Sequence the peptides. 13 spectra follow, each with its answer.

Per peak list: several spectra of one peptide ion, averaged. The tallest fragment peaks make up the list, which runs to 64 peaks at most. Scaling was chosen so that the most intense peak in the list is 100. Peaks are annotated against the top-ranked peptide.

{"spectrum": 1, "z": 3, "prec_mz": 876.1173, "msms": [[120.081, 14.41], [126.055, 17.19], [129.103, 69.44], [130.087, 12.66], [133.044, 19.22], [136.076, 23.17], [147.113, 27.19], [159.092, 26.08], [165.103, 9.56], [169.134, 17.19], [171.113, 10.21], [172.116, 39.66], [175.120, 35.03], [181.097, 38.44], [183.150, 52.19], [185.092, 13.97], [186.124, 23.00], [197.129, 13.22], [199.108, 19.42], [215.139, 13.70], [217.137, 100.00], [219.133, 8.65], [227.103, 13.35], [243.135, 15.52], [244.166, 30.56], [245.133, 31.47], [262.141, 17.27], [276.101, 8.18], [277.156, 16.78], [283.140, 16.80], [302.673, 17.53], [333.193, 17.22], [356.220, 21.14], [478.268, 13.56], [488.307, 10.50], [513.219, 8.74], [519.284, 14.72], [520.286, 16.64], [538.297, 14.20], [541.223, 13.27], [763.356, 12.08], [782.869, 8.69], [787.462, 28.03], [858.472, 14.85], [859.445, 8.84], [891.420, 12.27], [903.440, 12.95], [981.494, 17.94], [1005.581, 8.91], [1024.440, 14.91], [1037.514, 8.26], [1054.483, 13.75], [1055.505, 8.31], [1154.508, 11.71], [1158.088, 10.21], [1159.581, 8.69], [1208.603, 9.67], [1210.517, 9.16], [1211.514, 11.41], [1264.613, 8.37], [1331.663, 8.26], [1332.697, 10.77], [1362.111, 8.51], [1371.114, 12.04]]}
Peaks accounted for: y1 (175.120); y7 (787.462); y12 (1331.663); y18++ (981.494); y21++ (1158.088); b2 (199.108); b2-H2O (181.097); b5-H2O (519.284); b5-NH3 (520.286); a2 (171.113)
Best candidate: PTIPQQPGPIEHEDQTAPPAPHIR
Est. probability: 90%
Modifications: none | Order not shown by the fragments: P1-T2, P4-Q6, P7-H12, E13-A17, P18-I23

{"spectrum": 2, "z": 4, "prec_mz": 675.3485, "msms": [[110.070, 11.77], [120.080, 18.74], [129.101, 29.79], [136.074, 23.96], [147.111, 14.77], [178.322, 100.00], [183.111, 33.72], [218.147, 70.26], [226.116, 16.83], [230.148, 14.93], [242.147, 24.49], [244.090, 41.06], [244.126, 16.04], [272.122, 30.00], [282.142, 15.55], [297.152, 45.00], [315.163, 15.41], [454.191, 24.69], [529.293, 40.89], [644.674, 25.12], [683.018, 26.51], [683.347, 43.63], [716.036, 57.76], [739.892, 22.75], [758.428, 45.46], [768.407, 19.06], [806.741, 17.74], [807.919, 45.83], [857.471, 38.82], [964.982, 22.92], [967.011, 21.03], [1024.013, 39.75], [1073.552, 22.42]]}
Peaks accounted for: y1 (147.111); y2 (218.147); y5 (529.293); y7 (758.428); y14++ (807.919); y17+++ (644.674); y18++ (1024.013); y18+++ (683.018); y19++ (1073.552); y19+++ (716.036); b3 (282.142); b5 (454.191); y1-H2O (129.101); y3-H2O (315.163); a2 (183.111); int TK (230.148); int AN(+0.98)G (244.090); int N(+0.98)GV (272.122); imm(H) (110.070); imm(F) (120.080); imm(Y) (136.074); y18+++ M+1 (683.347)
Best candidate: Q(-17.03)VAN(+0.98)GVVDAFVHTVEQYVTKPVDAK
Est. probability: 90%
Modifications: cyclisation to pyroglutamate on Q1 and deamidation on N4 | Order not shown by the fragments: Q1-A3, N4-G5, A9-V11, H12-V18, T19-K20, P21-D23

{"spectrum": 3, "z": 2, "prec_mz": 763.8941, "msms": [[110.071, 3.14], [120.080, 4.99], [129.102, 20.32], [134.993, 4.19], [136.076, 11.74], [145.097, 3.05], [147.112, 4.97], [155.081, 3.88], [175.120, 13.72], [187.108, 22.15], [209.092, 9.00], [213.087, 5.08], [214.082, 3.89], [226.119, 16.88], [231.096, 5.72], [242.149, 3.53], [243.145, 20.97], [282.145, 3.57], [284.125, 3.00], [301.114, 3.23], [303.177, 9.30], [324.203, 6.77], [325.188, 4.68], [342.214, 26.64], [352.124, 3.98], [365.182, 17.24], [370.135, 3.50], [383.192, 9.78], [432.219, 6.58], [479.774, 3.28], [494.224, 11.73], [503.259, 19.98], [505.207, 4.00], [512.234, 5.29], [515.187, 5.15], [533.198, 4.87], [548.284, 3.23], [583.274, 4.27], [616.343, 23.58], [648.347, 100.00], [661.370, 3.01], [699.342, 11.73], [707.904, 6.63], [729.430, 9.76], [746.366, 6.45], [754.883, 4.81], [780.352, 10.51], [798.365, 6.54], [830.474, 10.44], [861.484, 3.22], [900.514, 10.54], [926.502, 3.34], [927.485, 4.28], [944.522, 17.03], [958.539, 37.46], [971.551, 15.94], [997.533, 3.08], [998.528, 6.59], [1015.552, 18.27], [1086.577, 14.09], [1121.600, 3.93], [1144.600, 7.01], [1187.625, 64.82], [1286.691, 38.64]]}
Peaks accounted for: y1 (175.120); y2 (303.177); y3 (432.219); y4 (503.259); y5 (616.343); y6 (729.430); y7 (830.474); y8 (944.522); y9 (1015.552); y10 (1144.600); b3 (282.145); b4 (383.192); b5 (512.234); b6 (583.274); b8 (798.365); y8-H2O (926.502); y8-NH3 (927.485); y9-H2O (997.533); y9-NH3 (998.528); b4-H2O (365.182); b5-H2O (494.224); b8-H2O (780.352); parent-H2O++ (754.883)
Best candidate: Q(-17.03)VATEANTIIAEQR
Est. probability: 99%
Modifications: cyclisation to pyroglutamate on Q1 | Order not shown by the fragments: Q1-A3

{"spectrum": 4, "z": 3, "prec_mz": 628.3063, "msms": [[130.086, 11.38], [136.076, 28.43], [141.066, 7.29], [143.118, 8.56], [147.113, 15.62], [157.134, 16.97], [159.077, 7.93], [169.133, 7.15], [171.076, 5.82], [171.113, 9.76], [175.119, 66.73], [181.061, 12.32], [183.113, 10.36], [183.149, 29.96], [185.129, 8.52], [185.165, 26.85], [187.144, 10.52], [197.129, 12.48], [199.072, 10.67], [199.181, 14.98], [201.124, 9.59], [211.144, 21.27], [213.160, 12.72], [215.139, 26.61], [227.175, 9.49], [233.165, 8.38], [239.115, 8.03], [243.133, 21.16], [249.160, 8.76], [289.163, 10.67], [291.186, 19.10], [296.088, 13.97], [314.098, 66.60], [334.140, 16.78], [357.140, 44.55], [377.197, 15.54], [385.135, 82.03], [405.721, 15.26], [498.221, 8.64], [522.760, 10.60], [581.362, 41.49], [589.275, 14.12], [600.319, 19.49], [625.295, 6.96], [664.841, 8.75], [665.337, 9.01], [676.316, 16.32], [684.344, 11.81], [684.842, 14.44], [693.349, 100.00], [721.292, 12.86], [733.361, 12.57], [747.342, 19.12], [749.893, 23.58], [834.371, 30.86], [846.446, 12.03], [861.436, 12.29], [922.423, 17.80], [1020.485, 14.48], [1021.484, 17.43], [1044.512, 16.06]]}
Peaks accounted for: y1 (175.119); y4 (581.362); y4++ (291.186); y6++ (405.721); y9++ (600.319); y10++ (664.841); y11++ (693.349); y12++ (749.893); b2 (199.072); b3 (314.098); b4 (385.135); b5 (498.221); y11-H2O++ (684.344); y11-NH3++ (684.842); b2-H2O (181.061); b3-H2O (296.088); a2 (171.076); a4 (357.140); int LG-CO (143.118); int AL-CO (157.134); int LG (171.113); int AL (185.129); int IE-CO (215.139); int IE (243.133); int GEF (334.140); y10++ M+1 (665.337)
Best candidate: Q(-17.03)SDALGEFIENDHLRR
Est. probability: 99%
Modifications: cyclisation to pyroglutamate on Q1 | Order not shown by the fragments: Q1-S2, F8-E10, N11-D12, H13-R15

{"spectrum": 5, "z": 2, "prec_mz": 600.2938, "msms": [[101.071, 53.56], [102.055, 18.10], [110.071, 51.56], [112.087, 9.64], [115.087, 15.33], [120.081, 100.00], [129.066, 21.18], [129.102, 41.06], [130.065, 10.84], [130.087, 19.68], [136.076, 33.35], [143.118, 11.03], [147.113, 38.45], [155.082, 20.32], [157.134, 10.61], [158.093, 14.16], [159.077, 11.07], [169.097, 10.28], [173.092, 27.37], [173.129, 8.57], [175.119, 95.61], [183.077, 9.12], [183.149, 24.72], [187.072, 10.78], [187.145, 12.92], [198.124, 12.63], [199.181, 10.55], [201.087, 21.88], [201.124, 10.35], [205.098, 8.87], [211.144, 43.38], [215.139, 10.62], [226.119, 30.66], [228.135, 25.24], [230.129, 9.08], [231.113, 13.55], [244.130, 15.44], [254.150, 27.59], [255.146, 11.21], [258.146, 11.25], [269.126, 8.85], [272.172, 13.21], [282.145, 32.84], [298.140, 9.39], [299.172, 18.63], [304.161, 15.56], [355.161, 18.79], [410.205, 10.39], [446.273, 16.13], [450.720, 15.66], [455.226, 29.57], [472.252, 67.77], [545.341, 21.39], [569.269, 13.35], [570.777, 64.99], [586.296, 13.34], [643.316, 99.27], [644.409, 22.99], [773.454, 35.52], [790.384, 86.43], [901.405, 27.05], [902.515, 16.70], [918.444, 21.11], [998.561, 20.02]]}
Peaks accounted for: y1 (175.119); y2 (304.161); y4 (472.252); y5 (586.296); y6 (643.316); y7 (790.384); y8 (918.444); b2 (183.077); b3 (282.145); b4 (410.205); y1-NH3 (158.093); y4-NH3 (455.226); y5-NH3 (569.269); y8-H2O++ (450.720); a2 (155.082); a3 (254.150); int PA (169.097); int AE-CO (173.092); int AE (201.087); int FG (205.098); int VQ (228.135); int GNP (269.126); int PAE (298.140); int AVQ (299.172); imm(Q) (101.071); imm(E) (102.055); imm(R-NH3) (112.087); imm(F) (120.081)
Best candidate: Q(-17.03)AVQFGNPAER
Est. probability: 99%
Modifications: cyclisation to pyroglutamate on Q1 | Order not shown by the fragments: Q1-A2, P8-A9

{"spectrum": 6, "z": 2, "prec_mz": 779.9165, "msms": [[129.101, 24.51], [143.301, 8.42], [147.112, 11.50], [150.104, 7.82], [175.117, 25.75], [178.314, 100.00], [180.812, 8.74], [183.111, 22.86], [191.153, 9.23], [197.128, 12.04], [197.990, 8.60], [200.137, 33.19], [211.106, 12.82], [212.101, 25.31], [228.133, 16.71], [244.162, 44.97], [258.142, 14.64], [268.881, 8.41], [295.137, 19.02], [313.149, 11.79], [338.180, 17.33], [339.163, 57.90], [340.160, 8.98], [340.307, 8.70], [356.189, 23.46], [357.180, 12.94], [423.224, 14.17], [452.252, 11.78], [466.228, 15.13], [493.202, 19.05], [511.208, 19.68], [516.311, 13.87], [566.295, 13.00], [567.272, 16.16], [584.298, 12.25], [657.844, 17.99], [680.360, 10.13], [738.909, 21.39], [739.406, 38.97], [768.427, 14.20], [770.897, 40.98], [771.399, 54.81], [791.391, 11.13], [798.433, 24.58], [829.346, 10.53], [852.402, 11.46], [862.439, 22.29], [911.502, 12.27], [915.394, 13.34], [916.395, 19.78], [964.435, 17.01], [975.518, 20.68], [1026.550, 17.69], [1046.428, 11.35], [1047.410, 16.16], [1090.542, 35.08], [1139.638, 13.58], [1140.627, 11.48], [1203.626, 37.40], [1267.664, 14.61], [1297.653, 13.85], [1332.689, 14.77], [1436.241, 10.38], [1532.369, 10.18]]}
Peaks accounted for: y1 (147.112); y2 (244.162); y5 (516.311); y7 (791.391); y8 (862.439); y9 (975.518); y10 (1090.542); y11 (1203.626); b2 (228.133); b3 (356.189); b5 (584.298); b7 (768.427); y1-H2O (129.101); y8-CH4SO (798.433); y10-CH4SO (1026.550); y11-CH4SO (1139.638); y12-NH3++ (657.844); b2-NH3 (211.106); b3-H2O (338.180); b3-NH3 (339.163); b4-NH3 (452.252); b5-H2O (566.295); b5-NH3 (567.272); b6-NH3 (680.360); b12-H2O (1297.653); a2 (200.137); parent-H2O++ (770.897); parent-NH3++ (771.399); y11-CH4SO M+1 (1140.627)
Best candidate: QVQLDIAM(+15.99)QSGKPK
Est. probability: 99%
Modifications: oxidation on M8 | Order not shown by the fragments: Q1-V2, M8-Q9, S10-K12

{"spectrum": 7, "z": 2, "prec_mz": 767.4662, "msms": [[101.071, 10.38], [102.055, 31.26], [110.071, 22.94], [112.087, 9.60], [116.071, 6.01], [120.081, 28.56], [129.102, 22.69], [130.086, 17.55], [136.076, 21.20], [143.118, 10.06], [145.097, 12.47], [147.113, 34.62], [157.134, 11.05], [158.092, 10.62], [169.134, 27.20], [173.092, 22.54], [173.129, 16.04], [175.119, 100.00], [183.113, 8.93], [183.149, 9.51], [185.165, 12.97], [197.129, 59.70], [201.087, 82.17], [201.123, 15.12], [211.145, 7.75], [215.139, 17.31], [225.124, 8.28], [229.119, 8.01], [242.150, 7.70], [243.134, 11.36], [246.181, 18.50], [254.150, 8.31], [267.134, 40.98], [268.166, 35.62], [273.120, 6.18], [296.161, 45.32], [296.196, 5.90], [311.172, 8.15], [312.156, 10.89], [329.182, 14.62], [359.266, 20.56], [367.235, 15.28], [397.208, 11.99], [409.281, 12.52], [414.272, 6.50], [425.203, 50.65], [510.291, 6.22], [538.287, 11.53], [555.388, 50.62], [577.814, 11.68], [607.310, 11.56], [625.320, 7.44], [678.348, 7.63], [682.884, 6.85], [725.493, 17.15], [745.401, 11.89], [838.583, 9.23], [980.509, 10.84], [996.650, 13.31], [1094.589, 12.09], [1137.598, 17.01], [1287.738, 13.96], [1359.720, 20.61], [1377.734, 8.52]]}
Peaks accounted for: y1 (147.113); y2 (246.181); y3 (359.266); y5 (555.388); y7 (725.493); y8 (838.583); y10 (996.650); b2 (225.124); b3 (296.161); b4 (425.203); b5 (538.287); b6 (625.320); y1-H2O (129.102); y1-NH3 (130.086); b6-H2O (607.310); b7-H2O (678.348); a2 (197.129); a3 (268.166); a4 (397.208); a5 (510.291); int ALG (242.150); int SALG (329.182); int GLPV (367.235); int PVIV (409.281); imm(E) (102.055)
Best candidate: Q(-17.03)LAEISALGLPVIVK
Est. probability: 99%
Modifications: cyclisation to pyroglutamate on Q1 | Order not shown by the fragments: Q1-L2, G9-L10, P11-V12

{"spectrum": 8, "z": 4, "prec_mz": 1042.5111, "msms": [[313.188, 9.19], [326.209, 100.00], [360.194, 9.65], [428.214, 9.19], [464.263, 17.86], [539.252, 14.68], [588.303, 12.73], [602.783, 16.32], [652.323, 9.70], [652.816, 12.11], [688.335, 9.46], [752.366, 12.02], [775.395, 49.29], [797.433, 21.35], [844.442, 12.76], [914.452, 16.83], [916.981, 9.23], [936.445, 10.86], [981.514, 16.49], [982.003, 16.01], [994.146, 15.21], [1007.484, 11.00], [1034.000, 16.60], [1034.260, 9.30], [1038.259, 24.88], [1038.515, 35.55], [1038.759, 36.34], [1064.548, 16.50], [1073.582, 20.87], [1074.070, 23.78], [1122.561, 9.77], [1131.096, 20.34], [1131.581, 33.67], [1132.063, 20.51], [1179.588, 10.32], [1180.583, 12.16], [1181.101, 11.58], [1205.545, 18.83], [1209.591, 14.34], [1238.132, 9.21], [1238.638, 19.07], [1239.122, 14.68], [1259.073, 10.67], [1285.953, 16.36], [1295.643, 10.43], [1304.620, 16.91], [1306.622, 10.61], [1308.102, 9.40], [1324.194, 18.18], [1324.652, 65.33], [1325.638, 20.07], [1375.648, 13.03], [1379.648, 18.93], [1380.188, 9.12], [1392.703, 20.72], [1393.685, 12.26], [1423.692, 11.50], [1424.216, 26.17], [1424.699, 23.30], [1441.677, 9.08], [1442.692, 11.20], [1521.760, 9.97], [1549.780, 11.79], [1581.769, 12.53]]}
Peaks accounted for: y4 (464.263); y8 (936.445); y9 (1064.548); y10 (1179.588); y16++ (916.981); y17++ (981.514); y19++ (1073.582); y20++ (1131.096); y21++ (1180.583); y22++ (1238.132); y23++ (1295.643); y24++ (1324.194); y26++ (1423.692); b3 (313.188); b4 (428.214); b14 (1392.703); y15-NH3++ (844.442); y20-NH3++ (1122.561); b12-NH3 (1205.545); b12-H2O++ (602.783); b13-NH3 (1304.620); b13-H2O++ (652.323); b13-NH3++ (652.816); b14-NH3 (1375.648); b14-NH3++ (688.335); b15-NH3++ (752.366); b25-NH3++ (1259.073); b27-NH3++ (1379.648); parent-NH3++++ (1038.259); y17++ M+1 (982.003); parent-NH3++++ M+1 (1038.515); parent-NH3++++ M+2 (1038.759); y19++ M+1 (1074.070); y20++ M+1 (1131.581); y21++ M+1 (1181.101); y22++ M+1 (1238.638); y22++ M+2 (1239.122); b14 M+1 (1393.685); y26++ M+1 (1424.216); y26++ M+2 (1424.699)
Best candidate: QAIDDAAAHLSEVAQGDDVDAIEQAIKNVDKQTQDFAAR
Est. probability: 90%
Modifications: none | Order not shown by the fragments: Q1-I3, D5-V13, A21-I22, Q24-V29, Q32-D35, F36-R39

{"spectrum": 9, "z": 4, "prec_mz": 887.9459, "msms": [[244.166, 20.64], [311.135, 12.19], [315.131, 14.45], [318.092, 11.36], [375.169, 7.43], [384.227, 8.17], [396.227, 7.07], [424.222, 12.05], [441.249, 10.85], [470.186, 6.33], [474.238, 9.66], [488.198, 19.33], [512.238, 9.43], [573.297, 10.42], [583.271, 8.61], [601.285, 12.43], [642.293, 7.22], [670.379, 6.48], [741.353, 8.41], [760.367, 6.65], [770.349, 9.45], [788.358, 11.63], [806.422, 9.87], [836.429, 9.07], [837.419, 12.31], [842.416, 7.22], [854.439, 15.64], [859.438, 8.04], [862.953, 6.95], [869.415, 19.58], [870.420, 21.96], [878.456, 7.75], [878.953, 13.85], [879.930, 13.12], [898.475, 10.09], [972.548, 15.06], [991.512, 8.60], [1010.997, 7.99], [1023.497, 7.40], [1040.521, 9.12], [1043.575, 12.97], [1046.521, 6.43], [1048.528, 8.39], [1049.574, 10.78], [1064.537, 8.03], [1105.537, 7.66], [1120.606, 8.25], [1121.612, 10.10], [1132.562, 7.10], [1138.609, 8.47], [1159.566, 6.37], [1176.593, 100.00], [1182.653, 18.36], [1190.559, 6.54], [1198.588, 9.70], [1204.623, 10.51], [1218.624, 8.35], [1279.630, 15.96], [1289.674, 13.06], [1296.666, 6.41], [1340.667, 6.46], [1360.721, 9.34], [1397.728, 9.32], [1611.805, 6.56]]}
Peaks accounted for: y2 (244.166); y12 (1182.653); y13 (1296.666); y14 (1397.728); y16 (1611.805); y16++ (806.422); y17++ (862.953); y18++ (898.475); y20++ (991.512); y21++ (1048.528); y22++ (1105.537); y24++ (1198.588); b4 (441.249); b8 (854.439); b9 (1040.521); y13-NH3 (1279.630); y23-NH3++ (1132.562); b3-NH3 (311.135); b4-NH3 (424.222); b8-H2O (836.429); b8-NH3 (837.419); b9-NH3 (1023.497)
Best candidate: QQALINGEWLDANNGEAIDVTNPANGDKLGSVPK
Est. probability: 90%
Modifications: none | Order not shown by the fragments: Q1-L4, I5-E8, D11-A12, G15-E16, D19-V20, P23-V32, P33-K34

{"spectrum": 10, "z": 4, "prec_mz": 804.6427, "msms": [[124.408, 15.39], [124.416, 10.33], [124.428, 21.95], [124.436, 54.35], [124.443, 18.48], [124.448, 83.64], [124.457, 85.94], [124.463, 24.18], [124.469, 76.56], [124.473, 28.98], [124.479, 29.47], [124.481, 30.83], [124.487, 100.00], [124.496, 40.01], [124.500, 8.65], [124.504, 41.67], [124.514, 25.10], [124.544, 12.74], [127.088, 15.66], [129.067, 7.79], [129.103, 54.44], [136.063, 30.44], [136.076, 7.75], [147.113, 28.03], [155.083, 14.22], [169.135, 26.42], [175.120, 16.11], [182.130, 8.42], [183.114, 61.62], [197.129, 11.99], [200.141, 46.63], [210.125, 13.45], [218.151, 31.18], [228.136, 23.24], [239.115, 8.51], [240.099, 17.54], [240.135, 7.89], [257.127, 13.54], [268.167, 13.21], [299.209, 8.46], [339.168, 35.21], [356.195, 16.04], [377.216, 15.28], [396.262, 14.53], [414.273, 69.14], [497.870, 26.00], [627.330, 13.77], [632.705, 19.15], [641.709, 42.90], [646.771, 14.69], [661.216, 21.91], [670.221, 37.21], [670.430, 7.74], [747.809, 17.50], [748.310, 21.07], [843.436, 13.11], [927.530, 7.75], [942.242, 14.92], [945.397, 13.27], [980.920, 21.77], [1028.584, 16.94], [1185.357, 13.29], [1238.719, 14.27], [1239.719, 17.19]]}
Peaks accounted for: y1 (147.113); y2 (218.151); y4 (414.273); y6 (670.430); y8 (927.530); y9 (1028.584); y11 (1238.719); b2 (228.136); b3 (356.195); y1-H2O (129.103); y3-H2O (299.209); y4-H2O (396.262); b2-H2O (210.125); b3-NH3 (339.168); b15-NH3++ (945.397); b16-NH3++ (980.920); a2 (200.141); int PVA (268.167); imm(Y) (136.076); y11 M+1 (1239.719)
Best candidate: QVQQPVMDRY(+79.97)QQHGMAPLTQEQKPVAK
Est. probability: 90%
Modifications: phosphorylation on Y10 | Order not shown by the fragments: Q1-V2, Q4-A16, P17-L18, Q20-E21, Q22-K23, P24-V25

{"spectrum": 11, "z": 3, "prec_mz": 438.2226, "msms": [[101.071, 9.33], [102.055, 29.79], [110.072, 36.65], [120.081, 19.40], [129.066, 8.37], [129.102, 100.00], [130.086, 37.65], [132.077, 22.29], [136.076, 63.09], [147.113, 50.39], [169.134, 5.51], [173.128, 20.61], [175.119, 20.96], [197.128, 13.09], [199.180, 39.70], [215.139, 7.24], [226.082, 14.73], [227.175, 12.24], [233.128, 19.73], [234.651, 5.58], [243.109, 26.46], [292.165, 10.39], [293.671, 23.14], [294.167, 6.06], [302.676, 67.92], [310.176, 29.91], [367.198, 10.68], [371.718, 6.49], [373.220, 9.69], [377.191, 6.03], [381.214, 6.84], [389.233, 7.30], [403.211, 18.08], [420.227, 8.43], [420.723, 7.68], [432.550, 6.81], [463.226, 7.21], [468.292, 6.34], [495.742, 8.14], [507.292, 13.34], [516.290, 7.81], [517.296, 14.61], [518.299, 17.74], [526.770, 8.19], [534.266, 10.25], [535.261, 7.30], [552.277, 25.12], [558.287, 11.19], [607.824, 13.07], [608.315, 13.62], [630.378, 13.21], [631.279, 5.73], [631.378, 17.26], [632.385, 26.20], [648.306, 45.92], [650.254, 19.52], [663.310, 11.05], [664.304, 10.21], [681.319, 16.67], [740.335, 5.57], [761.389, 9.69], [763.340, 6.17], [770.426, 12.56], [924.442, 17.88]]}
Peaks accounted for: y1 (147.113); y2 (310.176); y3 (381.214); y5 (552.277); y6 (681.319); y9 (924.442); y10++ (526.770); b7 (761.389); y1-H2O (129.102); y1-NH3 (130.086); y2-H2O (292.165); y4-H2O (420.227); y6-H2O (663.310); a2 (233.128); parent-NH3+++ (432.550); int NGA (243.109); imm(E) (102.055); imm(Y) (136.076)
Best candidate: PYKGSVENGAYK
Est. probability: 99%
Modifications: none | Order not shown by the fragments: P1-Y2, G4-V6, N8-G9

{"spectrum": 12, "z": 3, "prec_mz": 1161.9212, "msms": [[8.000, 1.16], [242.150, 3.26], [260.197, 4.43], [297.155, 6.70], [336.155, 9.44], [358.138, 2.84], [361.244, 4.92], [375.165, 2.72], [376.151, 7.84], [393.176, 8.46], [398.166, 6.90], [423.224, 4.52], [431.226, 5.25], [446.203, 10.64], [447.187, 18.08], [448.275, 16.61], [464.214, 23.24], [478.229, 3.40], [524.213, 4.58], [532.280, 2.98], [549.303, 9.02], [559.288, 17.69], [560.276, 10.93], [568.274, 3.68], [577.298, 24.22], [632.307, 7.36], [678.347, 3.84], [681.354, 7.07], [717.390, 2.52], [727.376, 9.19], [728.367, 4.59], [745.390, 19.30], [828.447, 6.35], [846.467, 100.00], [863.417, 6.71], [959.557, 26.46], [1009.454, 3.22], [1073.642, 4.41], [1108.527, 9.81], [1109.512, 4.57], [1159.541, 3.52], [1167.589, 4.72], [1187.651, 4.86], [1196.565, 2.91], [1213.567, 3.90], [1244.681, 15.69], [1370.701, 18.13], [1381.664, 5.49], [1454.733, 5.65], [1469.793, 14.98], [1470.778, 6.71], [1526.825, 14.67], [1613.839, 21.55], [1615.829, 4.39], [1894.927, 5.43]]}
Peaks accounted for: y2 (260.197); y3 (361.244); y4 (448.275); y8 (846.467); y9 (959.557); y11 (1187.651); y12 (1244.681); y14 (1469.793); y15 (1526.825); y16 (1613.839); b3 (393.176); b4 (464.214); b5 (577.298); b7 (745.390); b11 (1167.589); y8-H2O (828.447); y13-NH3++ (678.347); b3-H2O (375.165); b3-NH3 (376.151); b4-H2O (446.203); b4-NH3 (447.187); b5-H2O (559.288); b5-NH3 (560.276); b7-H2O (727.376); b7-NH3 (728.367); a5 (549.303); a7 (717.390); int TYA (336.155); int PQGD (398.166); int PPDL (423.224); int PAPPD (478.229); y14 M+1 (1470.778)
Best candidate: QTYALPAPPDLSGGAGTSSVSGPQGDILPVSN(+0.98)STLK
Est. probability: 90%
Modifications: deamidation on N32 | Order not shown by the fragments: Q1-Y3, P6-A7, P8-L11, S12-V20, P23-Q24, D26-I27, P29-N32, L35-K36

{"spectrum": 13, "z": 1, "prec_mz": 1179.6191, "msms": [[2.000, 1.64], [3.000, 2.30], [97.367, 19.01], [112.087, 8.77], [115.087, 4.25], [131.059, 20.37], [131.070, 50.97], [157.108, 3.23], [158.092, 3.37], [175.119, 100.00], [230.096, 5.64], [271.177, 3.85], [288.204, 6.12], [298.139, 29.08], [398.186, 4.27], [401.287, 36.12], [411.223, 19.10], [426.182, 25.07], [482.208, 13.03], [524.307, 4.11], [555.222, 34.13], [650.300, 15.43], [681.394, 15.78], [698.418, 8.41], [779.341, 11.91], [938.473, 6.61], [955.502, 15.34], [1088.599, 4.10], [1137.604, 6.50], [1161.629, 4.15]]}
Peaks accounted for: y1 (175.119); y2 (288.204); y3 (401.287); y6 (698.418); y8 (955.502); b4 (482.208); b6 (650.300); b7 (779.341); y1-H2O (157.108); y6-NH3 (681.394); y8-NH3 (938.473); int PAE (298.139); int PAEL (411.223); int PC(+57.02)PA (426.182); int PAELL (524.307); int PC(+57.02)PAE (555.222); imm(R-NH3) (112.087)
Best candidate: Q(-17.03)LPC(+57.02)PAELLR
Est. probability: 99%
Modifications: cyclisation to pyroglutamate on Q1 and carbamidomethylation on C4 | Order not shown by the fragments: Q1-L2, P3-C4, P5-A6

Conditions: This one is from Escherichia coli. Fragmentation by HCD.